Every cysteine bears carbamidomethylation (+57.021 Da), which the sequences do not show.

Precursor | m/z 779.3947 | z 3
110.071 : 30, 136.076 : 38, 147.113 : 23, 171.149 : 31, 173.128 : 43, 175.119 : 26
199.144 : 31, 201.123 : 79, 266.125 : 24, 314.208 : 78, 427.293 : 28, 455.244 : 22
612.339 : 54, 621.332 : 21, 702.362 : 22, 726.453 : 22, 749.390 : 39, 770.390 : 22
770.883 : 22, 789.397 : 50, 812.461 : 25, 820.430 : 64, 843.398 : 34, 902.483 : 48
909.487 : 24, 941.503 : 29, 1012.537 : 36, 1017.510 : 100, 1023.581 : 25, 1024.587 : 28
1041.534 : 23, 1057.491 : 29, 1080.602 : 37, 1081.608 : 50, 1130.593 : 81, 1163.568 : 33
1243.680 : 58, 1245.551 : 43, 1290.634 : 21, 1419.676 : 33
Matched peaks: -
Call: none found

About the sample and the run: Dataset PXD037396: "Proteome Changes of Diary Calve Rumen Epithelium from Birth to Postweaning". The analysed material came from Bos taurus. Protease for the digest: trypsin. Instrument: Q Exactive HF, HCD.